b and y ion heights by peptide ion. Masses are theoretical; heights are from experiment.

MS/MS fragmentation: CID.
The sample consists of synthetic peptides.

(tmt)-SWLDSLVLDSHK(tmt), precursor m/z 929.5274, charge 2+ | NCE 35
317.202, 7 [b1]
376.276, 36 [y1]
503.282, 14 [b2]
513.335, 14 [y2]
564.335, 1 [y8++]
600.367, 90 [y3]
616.366, 16 [b3]
715.394, 24 [y4]
731.393, 100 [b4]
771.430, 5 [y11++]
818.425, 23 [b5]
828.478, 35 [y5]
931.509, 7 [b6]
1030.577, 36 [b7]
1040.630, 7 [y7]
1127.662, 71 [y8]
1143.661, 15 [b8]
1242.689, 16 [y9]
1258.688, 79 [b9]
1345.720, 5 [b10]
1355.773, 8 [y10]
1482.779, 6 [b11]
1541.853, 6 [y11]

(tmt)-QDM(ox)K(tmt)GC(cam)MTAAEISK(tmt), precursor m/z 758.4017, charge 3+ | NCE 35
288.700, 2 [y3++]
358.229, 8 [b1]
376.276, 24 [y1]
424.258, 2 [y6++]
463.308, 64 [y2]
473.256, 78 [b2]
474.782, 10 [y7++]
489.278, 2 [b4++]
540.302, 1 [y8++]
576.392, 55 [y3]
620.291, 1 [b3]
663.324, 18 [b7++]
705.434, 54 [y4]
713.848, 27 [b8++]
776.472, 43 [y5]
784.885, 25 [b10++]
827.457, 42 [y11++]
847.509, 28 [y6]
849.407, 83 [b11++]
900.975, 100 [y12++]
905.949, 34 [b12++]
948.556, 15 [y7]
949.465, 26 [b13++]
958.488, 59 [y13++]

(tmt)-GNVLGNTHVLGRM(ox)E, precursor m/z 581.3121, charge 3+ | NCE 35
429.219, 19 [y7++]
479.742, 7 [y8++]
500.303, 15 [b3]
508.218, 30 [y4]
511.783, 100 [b8++]
536.764, 7 [y9++]
561.317, 85 [b9++]
565.275, 7 [y10++]
613.387, 15 [b4]
617.859, 26 [b10++]
621.302, 63 [y5]
621.817, 19 [y11++]
646.370, 4 [b11++]
670.409, 11 [b5]
671.351, 4 [y12++]
720.371, 44 [y6]
724.420, 7 [b12++]
784.451, 19 [b6]
857.430, 11 [y7]
885.499, 33 [b7]

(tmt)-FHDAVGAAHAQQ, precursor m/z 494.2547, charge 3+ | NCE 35
147.076, 2 [y1]
257.652, 3 [b2++]
315.166, 41 [b3++]
341.667, 1 [y7++]
350.684, 100 [b4++]
377.239, 8 [b1]
391.201, 10 [y8++]
400.219, 58 [b5++]
428.729, 17 [b6++]
464.248, 11 [b7++]
483.231, 9 [y4]
484.233, 3 [y10++]
514.298, 4 [b2]
554.268, 7 [y5]
568.296, 8 [b9++]
625.305, 5 [y6]
629.324, 1 [b3]
667.844, 6 [b11++]
682.327, 37 [y7]
700.362, 5 [b4]
781.395, 10 [y8]
852.432, 2 [y9]

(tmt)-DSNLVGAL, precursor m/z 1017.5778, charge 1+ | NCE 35
345.197, 14 [b1]
432.229, 11 [b2]
546.272, 54 [b3]
659.356, 100 [b4]
758.425, 89 [b5]
815.446, 38 [b6]
886.483, 43 [b7]

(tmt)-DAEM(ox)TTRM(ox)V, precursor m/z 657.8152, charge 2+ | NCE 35
265.122, 8 [y2]
345.197, 81 [b1]
416.234, 8 [b2]
421.223, 4 [y3]
522.270, 15 [y4]
525.758, 100 [b7++]
545.277, 77 [b3]
599.276, 38 [b8++]
623.318, 8 [y5]
692.312, 15 [b4]
770.354, 23 [y6]
793.360, 12 [b5]
894.408, 12 [b6]
899.396, 8 [y7]
970.433, 54 [y8]
1050.509, 8 [b7]

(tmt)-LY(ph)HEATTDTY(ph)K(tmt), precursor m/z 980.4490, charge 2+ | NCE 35
343.254, 6 [b1]
376.276, 12 [y1]
586.284, 9 [b2]
619.305, 8 [y2]
720.353, 60 [y3]
723.343, 10 [b3]
809.325, 5 [y10++]
835.380, 14 [y4]
852.385, 27 [b4]
923.423, 100 [b5]
936.428, 19 [y5]
1024.470, 4 [b6]
1037.475, 11 [y6]
1108.512, 19 [y7]
1125.518, 3 [b7]
1237.555, 2 [y8]
1240.545, 45 [b8]
1374.614, 5 [y9]
1584.622, 2 [b10]
1617.644, 2 [y10]

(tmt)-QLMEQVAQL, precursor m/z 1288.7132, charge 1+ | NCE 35
358.229, 1 [b1]
471.313, 8 [b2]
602.353, 14 [b3]
731.396, 29 [b4]
859.455, 73 [b5]
931.492, 1 [y8]
958.523, 99 [b6]
1029.560, 82 [b7]
1157.619, 100 [b8]

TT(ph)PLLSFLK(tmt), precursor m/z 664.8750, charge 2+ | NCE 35
283.069, 2 [b2]
376.276, 48 [y1]
380.122, 2 [b3]
418.776, 2 [y5++]
475.318, 6 [y6++]
489.360, 40 [y2]
493.206, 10 [b4]
523.844, 83 [y7++]
606.290, 22 [b5]
614.351, 10 [y8++]
636.428, 100 [y3]
693.322, 3 [b6]
723.460, 69 [y4]
836.544, 17 [y5]
840.390, 5 [b7]
949.628, 2 [y6]
953.474, 7 [b8]
1046.681, 8 [y7]

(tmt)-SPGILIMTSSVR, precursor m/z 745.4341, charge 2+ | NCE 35
274.187, 1 [y2]
317.202, 35 [b1]
361.219, 1 [y3]
448.251, 3 [y4]
471.276, 10 [b3]
549.299, 6 [y5]
584.361, 17 [b4]
587.337, 3 [y11++]
680.340, 17 [y6]
697.445, 28 [b5]
793.424, 14 [y7]
810.529, 25 [b6]
906.508, 23 [y8]
941.569, 11 [b7]
1019.592, 4 [y9]
1042.617, 6 [b8]
1076.613, 6 [y10]
1129.649, 4 [b9]
1173.666, 100 [y11]
1216.681, 3 [b10]
1315.749, 5 [b11]

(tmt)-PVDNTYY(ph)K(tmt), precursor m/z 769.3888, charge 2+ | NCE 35
376.276, 11 [y1]
426.291, 13 [b2]
541.318, 100 [b3]
606.281, 1 [y7++]
619.305, 9 [y2]
655.361, 11 [b4]
756.409, 5 [b5]
782.369, 9 [y3]
883.416, 11 [y4]
919.472, 5 [b6]
997.459, 60 [y5]
1112.486, 15 [y6]
1162.502, 6 [b7]
1211.555, 3 [y7]

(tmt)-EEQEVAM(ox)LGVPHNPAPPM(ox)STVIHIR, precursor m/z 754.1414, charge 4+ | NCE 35
324.848, 1 [y8+++]
413.251, 1 [y7++]
425.262, 2 [y3]
483.594, 1 [y13+++]
486.768, 2 [y8++]
488.255, 2 [b2]
529.280, 1 [y14+++]
535.295, 5 [y9++]
538.346, 11 [y4]
561.631, 6 [y15+++]
583.821, 83 [y10++]
594.654, 3 [y16+++]
613.661, 2 [y17+++]
616.314, 10 [b3]
619.340, 3 [y11++]
637.414, 5 [y5]
651.356, 4 [y18+++]
667.866, 5 [y12++]
700.368, 4 [y19+++]
724.047, 6 [y20+++]
724.888, 5 [y13++]
738.462, 16 [y6]
745.357, 8 [b4]
793.417, 2 [y14++]
800.084, 1 [y22+++]
825.494, 7 [y7]
840.417, 14 [b13++]
841.943, 16 [y15++]
844.425, 6 [b5]
885.784, 3 [y24+++]
891.478, 3 [y16++]
909.454, 4 [b23+++]
915.462, 6 [b6]
919.988, 15 [y17++]
924.462, 100 [b15++]
947.149, 7 [b24+++]
972.530, 4 [y8]
972.988, 2 [b16++]
976.530, 6 [y18++]
1050.048, 3 [y19++]
1062.497, 3 [b7]
1069.582, 11 [y9]
1085.567, 2 [y20++]
1135.101, 4 [y21++]
1138.548, 1 [b19++]
1166.635, 5 [y10]
1331.671, 4 [b10]
1334.725, 2 [y12]

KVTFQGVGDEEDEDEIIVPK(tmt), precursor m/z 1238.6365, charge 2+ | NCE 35
376.276, 8 [y1]
473.328, 100 [y2]
476.287, 6 [b4]
572.397, 20 [y3]
604.345, 13 [b5]
661.367, 10 [b6]
685.481, 7 [y4]
760.435, 20 [b7]
775.336, 1 [b14++]
798.565, 4 [y5]
817.457, 4 [b8]
830.412, 1 [y12++]
839.858, 1 [b15++]
896.400, 2 [b16++]
927.608, 12 [y6]
932.484, 32 [b9]
1042.635, 4 [y7]
1051.002, 1 [b19++]
1061.526, 10 [b10]
1074.531, 2 [y17++]
1125.055, 2 [y18++]
1171.677, 11 [y8]
1174.589, 4 [y19++]
1190.569, 16 [b11]
1286.704, 3 [y9]
1305.596, 22 [b12]
1415.747, 2 [y10]
1434.638, 8 [b13]
1544.789, 9 [y11]
1549.665, 20 [b14]
1659.816, 1 [y12]
1678.708, 11 [b15]
1716.838, 4 [y13]
1791.792, 12 [b16]
1872.928, 2 [y15]
1904.876, 19 [b17]

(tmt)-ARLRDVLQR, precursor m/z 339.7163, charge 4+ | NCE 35
175.119, 6 [y1]
208.634, 2 [y3++]
229.158, 7 [b2++]
242.836, 8 [b4+++]
281.178, 100 [b5+++]
285.700, 8 [b3++]
301.207, 1 [b1]
303.178, 22 [y2]
314.201, 6 [b6+++]
352.553, 7 [y8+++]
363.750, 2 [b4++]
394.582, 20 [b8+++]
416.262, 8 [y3]
421.264, 4 [b5++]
450.275, 6 [y7++]
470.798, 1 [b6++]
515.330, 20 [y4]
527.340, 3 [b7++]